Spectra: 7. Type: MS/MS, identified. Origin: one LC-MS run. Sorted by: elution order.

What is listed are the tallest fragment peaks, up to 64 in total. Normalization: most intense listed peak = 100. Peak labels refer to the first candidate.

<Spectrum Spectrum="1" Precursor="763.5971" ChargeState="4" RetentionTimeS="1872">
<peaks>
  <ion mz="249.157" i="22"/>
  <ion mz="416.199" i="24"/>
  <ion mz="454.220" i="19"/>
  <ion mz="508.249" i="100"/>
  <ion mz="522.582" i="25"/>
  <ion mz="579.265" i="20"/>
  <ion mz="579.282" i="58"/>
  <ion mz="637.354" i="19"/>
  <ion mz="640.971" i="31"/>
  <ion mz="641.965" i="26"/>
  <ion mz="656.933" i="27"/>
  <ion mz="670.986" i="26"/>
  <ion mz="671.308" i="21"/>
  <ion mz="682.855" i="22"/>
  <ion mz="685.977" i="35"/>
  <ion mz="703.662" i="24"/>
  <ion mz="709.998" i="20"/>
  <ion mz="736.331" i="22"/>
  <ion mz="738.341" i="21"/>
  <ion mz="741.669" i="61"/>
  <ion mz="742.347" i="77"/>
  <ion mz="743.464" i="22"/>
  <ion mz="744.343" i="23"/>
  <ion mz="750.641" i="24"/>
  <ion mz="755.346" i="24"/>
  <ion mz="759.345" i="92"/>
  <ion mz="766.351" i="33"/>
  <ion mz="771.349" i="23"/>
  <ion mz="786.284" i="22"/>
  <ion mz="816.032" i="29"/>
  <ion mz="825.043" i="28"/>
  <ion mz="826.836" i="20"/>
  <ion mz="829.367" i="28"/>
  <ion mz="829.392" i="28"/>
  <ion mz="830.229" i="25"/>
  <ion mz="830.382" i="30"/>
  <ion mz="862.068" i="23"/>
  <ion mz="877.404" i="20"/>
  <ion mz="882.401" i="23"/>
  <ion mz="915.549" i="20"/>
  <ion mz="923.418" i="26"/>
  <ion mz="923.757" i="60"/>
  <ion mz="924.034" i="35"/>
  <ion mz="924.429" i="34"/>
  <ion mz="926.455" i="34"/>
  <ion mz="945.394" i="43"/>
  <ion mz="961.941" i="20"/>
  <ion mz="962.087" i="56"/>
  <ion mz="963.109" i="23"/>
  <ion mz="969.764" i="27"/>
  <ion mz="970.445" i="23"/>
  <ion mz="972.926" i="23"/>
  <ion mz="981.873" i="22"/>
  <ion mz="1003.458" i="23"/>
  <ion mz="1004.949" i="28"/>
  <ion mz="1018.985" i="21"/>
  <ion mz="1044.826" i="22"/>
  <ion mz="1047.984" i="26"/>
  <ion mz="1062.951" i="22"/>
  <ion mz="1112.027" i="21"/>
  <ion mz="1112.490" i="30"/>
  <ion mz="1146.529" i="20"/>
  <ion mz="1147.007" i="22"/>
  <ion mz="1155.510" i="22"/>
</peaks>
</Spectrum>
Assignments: 508.249 y4, 579.282 y5, 671.308 y11^2, 741.669 b20^3, 742.347 y6, 759.345 parent-NH3^4, 825.043 b22^3, 829.392 y7, 862.068 y22^3, 882.401 b24^3, 923.418 y24^3, 923.757 y24^3 13C, 1018.985 y18^2, 1112.027 b20^2, 1112.490 y9-H2O, 1146.529 b21-H2O^2, 1147.007 b21-NH3^2, 1155.510 b21^2
Best match: APDPSLC(cam)HHNLRPTGGPNWDSYATTMR (good, 90%)

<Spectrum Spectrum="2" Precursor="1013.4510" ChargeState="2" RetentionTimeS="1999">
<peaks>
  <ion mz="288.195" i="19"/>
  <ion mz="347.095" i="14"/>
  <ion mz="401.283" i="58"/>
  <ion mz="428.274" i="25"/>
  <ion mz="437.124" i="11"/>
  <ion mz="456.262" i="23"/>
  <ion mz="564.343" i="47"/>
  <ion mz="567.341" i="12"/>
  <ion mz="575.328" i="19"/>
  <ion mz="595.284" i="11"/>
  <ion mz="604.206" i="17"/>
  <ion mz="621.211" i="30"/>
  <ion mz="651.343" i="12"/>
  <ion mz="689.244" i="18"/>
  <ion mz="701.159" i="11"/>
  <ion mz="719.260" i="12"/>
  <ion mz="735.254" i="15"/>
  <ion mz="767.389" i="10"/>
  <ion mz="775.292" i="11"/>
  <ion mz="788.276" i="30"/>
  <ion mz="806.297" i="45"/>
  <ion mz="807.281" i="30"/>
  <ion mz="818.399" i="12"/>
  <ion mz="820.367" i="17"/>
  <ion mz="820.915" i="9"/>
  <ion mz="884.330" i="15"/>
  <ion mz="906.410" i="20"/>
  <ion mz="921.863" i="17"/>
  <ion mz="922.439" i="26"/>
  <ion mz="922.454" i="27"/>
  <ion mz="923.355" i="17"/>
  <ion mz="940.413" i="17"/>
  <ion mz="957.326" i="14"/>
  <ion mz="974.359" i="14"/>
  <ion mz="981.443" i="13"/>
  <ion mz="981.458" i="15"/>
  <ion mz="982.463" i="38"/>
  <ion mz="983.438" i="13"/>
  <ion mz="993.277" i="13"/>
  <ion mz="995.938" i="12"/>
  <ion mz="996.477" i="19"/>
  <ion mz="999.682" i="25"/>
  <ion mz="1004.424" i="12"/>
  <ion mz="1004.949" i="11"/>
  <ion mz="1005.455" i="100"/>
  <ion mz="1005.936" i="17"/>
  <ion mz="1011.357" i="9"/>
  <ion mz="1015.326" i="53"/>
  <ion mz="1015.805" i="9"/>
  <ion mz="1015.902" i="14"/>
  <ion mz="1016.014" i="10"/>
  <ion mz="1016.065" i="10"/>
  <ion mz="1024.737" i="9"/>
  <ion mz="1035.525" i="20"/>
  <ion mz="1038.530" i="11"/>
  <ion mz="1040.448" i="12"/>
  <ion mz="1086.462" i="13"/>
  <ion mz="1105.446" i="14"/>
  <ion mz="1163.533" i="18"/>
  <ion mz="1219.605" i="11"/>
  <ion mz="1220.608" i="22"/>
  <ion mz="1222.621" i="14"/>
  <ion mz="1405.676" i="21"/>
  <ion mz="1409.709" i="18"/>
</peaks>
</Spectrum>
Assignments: 401.283 y3, 564.343 y4, 621.211 b5, 735.254 b6, 788.276 b7-H2O, 806.297 b7, 922.454 y7, 940.413 y16-NH3^2, 981.458 parent-CH4SO^2, 1004.949 parent-NH3^2, 1035.525 y8, 1040.448 b10-CH4SO, 1220.608 y10
Best match: ESM(ox)EQNAGQLDDQYIIR (good, 90%)

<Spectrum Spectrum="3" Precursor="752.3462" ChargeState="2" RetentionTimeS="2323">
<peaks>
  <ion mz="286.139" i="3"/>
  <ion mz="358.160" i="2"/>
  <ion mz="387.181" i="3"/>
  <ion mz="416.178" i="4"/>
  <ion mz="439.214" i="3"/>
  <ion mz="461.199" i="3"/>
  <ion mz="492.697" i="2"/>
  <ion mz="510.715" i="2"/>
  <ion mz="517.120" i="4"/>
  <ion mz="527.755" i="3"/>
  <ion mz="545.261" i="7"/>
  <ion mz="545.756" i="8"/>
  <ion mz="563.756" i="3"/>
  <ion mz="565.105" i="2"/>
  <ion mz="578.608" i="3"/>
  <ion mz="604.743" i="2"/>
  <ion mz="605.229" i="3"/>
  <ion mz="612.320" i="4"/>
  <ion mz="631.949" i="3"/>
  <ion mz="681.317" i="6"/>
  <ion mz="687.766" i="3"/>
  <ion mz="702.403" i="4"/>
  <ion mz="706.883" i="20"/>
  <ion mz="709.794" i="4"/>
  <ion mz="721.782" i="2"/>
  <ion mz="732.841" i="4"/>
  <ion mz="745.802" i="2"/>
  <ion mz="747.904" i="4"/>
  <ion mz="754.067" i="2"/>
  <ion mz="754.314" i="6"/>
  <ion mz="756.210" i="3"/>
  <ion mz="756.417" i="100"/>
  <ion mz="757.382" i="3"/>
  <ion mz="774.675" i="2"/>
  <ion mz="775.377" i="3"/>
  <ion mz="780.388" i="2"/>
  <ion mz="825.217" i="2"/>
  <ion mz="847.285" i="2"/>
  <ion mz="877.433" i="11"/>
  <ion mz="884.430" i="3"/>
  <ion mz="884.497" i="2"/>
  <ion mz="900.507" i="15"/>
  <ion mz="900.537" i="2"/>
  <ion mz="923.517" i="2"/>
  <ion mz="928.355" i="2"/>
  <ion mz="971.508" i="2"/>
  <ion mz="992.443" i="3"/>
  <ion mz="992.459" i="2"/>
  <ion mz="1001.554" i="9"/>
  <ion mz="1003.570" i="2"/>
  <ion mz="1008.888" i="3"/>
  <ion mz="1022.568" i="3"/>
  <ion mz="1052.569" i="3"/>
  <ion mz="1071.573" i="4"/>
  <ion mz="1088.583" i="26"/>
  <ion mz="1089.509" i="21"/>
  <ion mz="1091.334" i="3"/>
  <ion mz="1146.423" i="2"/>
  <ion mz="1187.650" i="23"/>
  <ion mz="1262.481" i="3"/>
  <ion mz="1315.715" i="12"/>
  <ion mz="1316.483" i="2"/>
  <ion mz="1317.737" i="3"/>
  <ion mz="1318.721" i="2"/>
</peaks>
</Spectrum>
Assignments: 286.139 b3, 439.214 y7^2, 545.261 y9^2, 681.317 y5, 780.388 y6, 877.433 y7, 992.459 y8, 1089.509 y9
Best match: GDIEPDPVTEEFR (good, 90%)

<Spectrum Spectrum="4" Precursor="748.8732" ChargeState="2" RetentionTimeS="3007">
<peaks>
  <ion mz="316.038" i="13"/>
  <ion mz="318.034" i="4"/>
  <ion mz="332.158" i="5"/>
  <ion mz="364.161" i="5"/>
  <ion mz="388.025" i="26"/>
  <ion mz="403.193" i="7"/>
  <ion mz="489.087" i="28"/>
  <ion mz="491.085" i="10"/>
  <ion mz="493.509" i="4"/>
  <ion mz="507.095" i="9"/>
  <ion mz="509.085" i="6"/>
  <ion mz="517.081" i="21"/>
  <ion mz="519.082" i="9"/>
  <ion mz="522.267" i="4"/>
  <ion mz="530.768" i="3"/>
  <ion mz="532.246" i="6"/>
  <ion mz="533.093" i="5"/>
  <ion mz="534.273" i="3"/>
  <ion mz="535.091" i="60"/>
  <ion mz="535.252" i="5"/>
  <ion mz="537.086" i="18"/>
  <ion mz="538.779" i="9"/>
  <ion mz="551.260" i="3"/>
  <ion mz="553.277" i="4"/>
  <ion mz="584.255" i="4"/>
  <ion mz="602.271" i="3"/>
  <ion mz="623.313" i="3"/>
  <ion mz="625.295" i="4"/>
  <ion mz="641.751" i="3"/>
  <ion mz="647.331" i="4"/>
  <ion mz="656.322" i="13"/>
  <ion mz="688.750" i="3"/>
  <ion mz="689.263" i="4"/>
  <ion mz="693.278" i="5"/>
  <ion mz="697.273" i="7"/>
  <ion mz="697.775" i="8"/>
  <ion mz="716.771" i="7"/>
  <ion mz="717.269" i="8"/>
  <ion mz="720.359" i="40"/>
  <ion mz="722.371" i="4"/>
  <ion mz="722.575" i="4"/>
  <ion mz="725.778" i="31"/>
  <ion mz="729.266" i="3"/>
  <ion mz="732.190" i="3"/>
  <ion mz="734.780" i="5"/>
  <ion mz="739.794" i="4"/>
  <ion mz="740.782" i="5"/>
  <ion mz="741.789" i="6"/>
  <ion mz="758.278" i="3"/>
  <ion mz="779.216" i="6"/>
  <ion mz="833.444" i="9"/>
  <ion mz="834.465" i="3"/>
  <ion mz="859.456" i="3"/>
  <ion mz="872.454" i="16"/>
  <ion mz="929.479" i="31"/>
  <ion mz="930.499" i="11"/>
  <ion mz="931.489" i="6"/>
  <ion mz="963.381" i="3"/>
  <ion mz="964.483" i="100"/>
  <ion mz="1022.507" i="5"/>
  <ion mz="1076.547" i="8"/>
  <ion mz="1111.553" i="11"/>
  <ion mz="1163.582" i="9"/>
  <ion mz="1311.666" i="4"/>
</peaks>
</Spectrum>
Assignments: 403.193 b4-H2O, 534.273 y4, 538.779 y9^2, 625.295 b6, 872.454 y7, 929.479 y8, 1076.547 y9, 1163.582 y10
Best match: SVFSFGPQLQC(cam)VK (good, 90%)

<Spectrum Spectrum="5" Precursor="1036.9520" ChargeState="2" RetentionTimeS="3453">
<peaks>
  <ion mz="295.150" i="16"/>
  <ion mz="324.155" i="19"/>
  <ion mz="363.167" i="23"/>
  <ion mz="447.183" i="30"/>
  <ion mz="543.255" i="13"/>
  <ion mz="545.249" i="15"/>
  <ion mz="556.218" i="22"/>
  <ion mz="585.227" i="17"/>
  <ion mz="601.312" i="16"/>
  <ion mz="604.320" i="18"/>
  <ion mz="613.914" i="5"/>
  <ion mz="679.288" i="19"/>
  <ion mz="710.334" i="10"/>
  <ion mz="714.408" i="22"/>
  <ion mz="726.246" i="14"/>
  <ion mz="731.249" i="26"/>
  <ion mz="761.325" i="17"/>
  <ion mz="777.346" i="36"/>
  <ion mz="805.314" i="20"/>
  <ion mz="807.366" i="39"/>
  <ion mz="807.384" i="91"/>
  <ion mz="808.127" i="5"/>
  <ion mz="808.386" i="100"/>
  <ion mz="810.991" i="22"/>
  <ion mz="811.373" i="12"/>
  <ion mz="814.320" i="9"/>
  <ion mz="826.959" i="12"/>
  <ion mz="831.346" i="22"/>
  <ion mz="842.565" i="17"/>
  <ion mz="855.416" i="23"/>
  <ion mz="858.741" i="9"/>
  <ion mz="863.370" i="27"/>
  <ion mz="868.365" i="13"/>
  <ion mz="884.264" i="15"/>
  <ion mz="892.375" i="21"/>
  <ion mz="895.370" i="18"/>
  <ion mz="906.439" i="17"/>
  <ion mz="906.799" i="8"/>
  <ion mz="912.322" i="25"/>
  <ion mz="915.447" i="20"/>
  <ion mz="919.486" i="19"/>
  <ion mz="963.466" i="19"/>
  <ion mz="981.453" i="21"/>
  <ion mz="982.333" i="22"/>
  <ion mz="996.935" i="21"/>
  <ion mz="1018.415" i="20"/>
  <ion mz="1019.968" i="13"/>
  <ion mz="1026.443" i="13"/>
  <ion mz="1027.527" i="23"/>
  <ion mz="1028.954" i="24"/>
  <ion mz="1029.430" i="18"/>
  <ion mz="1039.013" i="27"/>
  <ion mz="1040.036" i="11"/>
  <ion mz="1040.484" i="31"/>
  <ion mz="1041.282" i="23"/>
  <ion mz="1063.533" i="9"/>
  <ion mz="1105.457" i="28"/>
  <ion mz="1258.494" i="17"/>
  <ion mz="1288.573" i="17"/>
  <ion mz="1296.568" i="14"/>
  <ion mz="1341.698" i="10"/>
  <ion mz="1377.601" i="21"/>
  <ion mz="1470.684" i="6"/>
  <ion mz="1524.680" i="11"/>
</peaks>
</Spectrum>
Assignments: 295.150 y2-NH3, 363.167 b3, 710.334 y5, 777.346 b6, 807.384 y6, 892.375 b7, 906.439 y7, 1018.415 b9-H2O, 1296.568 y11, 1524.680 y13
Best match: NTFWEVDGSMVPPDWHR (good, 90%)

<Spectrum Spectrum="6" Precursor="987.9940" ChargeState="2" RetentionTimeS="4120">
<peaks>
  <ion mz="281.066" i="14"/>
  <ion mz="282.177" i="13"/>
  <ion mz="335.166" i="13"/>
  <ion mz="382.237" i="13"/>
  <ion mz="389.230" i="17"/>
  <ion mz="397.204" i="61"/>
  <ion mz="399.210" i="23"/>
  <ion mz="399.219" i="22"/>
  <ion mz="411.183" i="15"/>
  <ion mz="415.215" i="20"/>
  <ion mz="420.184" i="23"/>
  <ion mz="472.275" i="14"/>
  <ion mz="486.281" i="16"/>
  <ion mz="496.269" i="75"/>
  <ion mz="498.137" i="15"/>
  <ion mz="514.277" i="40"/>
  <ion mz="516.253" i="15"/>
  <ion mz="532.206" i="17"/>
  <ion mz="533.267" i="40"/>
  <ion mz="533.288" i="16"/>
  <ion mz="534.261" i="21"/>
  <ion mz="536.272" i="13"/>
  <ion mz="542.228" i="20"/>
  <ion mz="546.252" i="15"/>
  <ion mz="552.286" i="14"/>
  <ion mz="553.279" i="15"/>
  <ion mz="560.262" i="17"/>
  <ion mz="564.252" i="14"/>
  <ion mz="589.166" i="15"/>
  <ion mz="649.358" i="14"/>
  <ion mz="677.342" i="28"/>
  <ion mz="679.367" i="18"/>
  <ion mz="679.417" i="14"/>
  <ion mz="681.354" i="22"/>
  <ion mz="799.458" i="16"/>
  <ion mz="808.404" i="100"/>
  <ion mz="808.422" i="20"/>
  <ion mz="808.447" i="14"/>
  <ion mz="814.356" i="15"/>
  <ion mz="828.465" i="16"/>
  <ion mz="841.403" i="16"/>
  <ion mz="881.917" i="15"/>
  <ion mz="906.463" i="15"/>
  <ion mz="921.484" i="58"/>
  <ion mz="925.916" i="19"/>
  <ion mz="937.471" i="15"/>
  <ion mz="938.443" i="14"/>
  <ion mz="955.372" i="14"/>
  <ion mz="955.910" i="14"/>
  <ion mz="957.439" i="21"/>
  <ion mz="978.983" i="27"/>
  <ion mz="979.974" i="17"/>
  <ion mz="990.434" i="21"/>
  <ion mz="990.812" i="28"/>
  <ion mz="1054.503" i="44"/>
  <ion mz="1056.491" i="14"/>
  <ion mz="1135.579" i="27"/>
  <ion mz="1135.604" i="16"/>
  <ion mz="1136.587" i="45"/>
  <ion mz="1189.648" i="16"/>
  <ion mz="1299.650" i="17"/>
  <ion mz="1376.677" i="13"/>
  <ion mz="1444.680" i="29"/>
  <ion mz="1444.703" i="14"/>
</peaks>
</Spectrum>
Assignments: 389.230 y3, 397.204 b4-H2O, 415.215 b4, 420.184 internal-QQY, 496.269 b5-H2O, 514.277 b5, 533.267 internal-LQQY, 677.342 b6, 808.422 y6, 881.917 y14^2, 921.484 y7, 978.983 parent-H2O^2, 1054.503 b9, 1135.604 y9, 1444.703 y11-NH3
Best match: IVDSVYYDVLQQYELK (good, 90%)

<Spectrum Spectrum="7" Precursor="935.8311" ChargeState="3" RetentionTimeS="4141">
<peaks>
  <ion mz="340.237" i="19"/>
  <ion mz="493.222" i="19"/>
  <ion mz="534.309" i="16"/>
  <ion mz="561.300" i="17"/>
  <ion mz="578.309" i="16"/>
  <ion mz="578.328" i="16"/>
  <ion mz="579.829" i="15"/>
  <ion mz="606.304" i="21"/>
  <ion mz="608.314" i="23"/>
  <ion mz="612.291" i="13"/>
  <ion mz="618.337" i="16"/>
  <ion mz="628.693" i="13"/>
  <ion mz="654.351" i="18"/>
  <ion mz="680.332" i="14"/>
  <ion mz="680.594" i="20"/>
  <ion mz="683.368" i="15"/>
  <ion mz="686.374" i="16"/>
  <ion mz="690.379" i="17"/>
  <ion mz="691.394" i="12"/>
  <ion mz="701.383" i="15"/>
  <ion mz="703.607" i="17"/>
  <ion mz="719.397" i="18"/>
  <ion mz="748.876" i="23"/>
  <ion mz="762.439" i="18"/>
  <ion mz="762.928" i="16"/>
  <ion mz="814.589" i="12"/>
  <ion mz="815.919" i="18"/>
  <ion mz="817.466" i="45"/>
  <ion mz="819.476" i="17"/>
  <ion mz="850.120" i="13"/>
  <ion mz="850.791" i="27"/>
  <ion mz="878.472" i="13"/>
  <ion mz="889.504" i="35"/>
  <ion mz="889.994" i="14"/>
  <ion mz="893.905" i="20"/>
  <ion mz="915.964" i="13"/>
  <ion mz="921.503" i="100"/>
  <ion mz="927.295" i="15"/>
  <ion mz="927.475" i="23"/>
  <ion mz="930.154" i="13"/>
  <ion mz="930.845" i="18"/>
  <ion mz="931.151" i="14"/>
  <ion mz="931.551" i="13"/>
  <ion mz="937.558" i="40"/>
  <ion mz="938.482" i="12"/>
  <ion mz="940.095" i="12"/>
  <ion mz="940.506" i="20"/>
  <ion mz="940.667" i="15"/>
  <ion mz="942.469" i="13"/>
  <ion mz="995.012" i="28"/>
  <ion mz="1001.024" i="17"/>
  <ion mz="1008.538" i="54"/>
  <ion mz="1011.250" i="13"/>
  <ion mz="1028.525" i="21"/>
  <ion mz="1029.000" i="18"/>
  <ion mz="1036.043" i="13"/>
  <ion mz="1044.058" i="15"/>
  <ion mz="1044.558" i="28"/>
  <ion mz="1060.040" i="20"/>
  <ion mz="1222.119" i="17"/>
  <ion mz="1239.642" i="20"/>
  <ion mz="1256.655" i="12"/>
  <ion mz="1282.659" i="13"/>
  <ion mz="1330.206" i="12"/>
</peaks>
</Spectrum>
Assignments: 534.309 y9^2, 606.304 b5, 683.368 y12-NH3^2, 701.383 b6-H2O, 719.397 b6, 817.466 y7, 927.475 b8, 930.154 parent-NH3^3, 938.482 b18^2, 995.012 b19^2, 1008.538 y19^2, 1028.525 b9, 1044.058 y20^2, 1044.558 y20^2 13C, 1239.642 y23^2, 1330.206 b25^2
Best match: LTLYDIAHTPGVAADLSHIETRANVK (good, 90%)

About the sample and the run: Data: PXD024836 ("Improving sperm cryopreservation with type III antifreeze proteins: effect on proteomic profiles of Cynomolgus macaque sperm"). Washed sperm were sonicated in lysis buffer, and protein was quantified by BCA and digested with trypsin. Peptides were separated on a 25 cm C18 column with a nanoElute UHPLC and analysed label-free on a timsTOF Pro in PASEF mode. The sample: organism: Macaca fascicularis; material: sperm. The protein sample was treated with trypsin for digestion. The data come from timsTOF Pro.